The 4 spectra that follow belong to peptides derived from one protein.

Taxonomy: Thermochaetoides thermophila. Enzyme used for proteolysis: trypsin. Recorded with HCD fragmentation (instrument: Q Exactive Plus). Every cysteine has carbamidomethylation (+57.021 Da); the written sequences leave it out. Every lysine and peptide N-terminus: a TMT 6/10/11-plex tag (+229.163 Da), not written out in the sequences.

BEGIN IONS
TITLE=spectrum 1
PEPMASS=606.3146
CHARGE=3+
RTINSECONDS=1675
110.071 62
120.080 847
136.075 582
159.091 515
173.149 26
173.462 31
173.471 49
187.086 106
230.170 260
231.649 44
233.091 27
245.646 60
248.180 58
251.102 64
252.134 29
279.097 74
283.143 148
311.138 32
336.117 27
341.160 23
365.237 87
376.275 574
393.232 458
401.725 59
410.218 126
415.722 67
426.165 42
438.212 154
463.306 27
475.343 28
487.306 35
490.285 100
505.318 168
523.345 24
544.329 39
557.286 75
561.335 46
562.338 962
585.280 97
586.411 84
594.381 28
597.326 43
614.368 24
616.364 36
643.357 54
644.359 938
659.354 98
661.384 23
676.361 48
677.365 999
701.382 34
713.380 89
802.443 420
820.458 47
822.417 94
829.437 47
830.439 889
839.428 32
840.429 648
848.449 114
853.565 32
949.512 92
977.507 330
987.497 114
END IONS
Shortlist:
1. YPPGWFYDGEK	confident
Peak annotations: imm F 120.080, imm Y 136.075, imm W 159.091, intact tag 230.170, int YD-CO 251.102, int PPG 252.134, int YD 279.097, int FY-CO 283.143, int FY 311.138, int YDG 336.117, int PGW 341.160, a1 365.237, y1 376.275, b1 393.232, int FYD 426.165, int PPGW 438.212, y2-H2O 487.306, b2 490.285, y2 505.318, y3-H2O 544.329, y3 562.338, int PPGWF 585.280, a4 616.364, b4 644.359, y4-H2O 659.354, y4 677.365, a5 802.443, y5-H2O 822.417, b5 830.439, y5 840.429, a6 949.512, b6 977.507, y6 987.497

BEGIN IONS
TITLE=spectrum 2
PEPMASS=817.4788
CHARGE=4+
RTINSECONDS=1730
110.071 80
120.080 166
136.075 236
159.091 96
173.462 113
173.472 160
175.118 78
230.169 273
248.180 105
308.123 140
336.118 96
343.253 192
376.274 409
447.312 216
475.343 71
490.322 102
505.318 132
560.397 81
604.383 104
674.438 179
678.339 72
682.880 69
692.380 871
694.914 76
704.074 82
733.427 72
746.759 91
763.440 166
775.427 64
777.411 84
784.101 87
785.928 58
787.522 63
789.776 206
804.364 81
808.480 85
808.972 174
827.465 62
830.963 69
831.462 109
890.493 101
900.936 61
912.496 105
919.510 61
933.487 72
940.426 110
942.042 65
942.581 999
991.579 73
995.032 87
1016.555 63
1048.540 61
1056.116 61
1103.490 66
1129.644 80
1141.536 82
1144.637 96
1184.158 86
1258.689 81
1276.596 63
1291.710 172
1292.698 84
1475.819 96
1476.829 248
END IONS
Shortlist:
1. IRPATLQIEHHPFLVQQELLNLAK	confident
Peak annotations: imm H 110.071, imm F 120.080, intact tag 230.169, b1 343.253, y1 376.274, y2 447.312, b7^2 505.318, y3 560.397, y4 674.438, b10^2 694.914, b16^3 704.074, b17^3 746.759, b11^2 763.440, y5 787.522, b18^3 789.776, b19^3 827.465, b14^2 942.042, b15^2 991.579, y17^2 1129.644, b18^2 1184.158

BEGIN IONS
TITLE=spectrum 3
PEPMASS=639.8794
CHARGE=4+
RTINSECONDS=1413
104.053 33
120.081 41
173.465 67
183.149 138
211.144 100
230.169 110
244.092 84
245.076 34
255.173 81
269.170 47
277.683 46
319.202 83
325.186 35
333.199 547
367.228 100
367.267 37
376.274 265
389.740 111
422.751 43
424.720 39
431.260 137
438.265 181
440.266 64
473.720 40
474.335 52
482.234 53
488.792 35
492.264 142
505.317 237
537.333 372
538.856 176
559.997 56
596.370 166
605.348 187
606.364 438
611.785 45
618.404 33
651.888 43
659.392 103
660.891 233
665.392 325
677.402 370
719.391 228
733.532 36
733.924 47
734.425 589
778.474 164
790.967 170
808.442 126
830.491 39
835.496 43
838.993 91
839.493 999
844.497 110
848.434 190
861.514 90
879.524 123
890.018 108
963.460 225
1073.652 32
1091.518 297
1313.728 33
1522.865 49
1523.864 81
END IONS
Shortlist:
1. HAVQLTPLFEDETIKK	confident
Peak annotations: imm F 120.081, int PL-CO 183.149, int PL 211.144, intact tag 230.169, int ED 245.076, b3^2 269.170, b4^2 333.199, b1 367.228, y2^2 367.267, y1 376.274, b5^2 389.740, b6-H2O^2 431.260, b2 438.265, b6^2 440.266, y4^2 474.335, b7^2 488.792, b3 537.333, y5^2 538.856, y10^3 559.997, y6^2 596.370, y7-H2O^2 651.888, y7^2 660.891, b4 665.392, y2 733.532, y8^2 734.425, b5 778.474, y9^2 790.967, y10-H2O^2 830.491, y10^2 839.493, b6-H2O 861.514, b6 879.524, y11^2 890.018

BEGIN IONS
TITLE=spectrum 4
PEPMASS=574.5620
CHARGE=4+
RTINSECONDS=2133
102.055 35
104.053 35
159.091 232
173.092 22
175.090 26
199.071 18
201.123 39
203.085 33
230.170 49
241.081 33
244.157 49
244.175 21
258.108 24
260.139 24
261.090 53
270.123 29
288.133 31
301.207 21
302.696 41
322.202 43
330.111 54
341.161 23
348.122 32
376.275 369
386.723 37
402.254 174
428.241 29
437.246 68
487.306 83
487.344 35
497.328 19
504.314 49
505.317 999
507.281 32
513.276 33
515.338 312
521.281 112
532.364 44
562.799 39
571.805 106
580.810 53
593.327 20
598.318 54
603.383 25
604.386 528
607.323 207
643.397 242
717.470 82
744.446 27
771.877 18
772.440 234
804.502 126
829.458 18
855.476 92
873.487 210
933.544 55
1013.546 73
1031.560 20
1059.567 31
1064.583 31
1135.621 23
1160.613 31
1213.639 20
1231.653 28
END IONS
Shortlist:
1. ATIQETWTAMESLVEK	confident
Peak annotations: imm E 102.055, imm M 104.053, imm W 159.091, int TA 173.092, int AM-CO 175.090, int SL 201.123, int AM 203.085, intact tag 230.170, y2-H2O^2 244.157, int QE 258.108, int TW-CO 260.139, int ME 261.090, int TW-H2O 270.123, int TW 288.133, b1 301.207, y3^2 302.696, int MES-H2O 330.111, int MES 348.122, y1 376.275, b2 402.254, y2-H2O 487.306, a3 487.344, b3-H2O 497.328, y2 505.317, b3 515.338, y3 604.386, b4 643.397, y4 717.470, a5 744.446, b5 772.440, y5 804.502, b6-H2O 855.476, b6 873.487, y6 933.544, b7 1059.567, y7 1064.583, y8 1135.621, b8 1160.613, b9-H2O 1213.639, b9 1231.653

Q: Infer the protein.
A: NAD(P)H-dependent D-xylose reductase-like protein (CTHT_0056950, G0SCE7, Chaetomium thermophilum).

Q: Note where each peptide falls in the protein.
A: YPPGWFYDGEK (128-138), ATIQETWTAMESLVEK (145-160), IRPATLQIEHHPFLVQQELLNLAK (185-208), HAVQLTPLFEDETIKK (232-247).

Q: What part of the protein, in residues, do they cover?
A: A total of 67 of 325 residues (21%).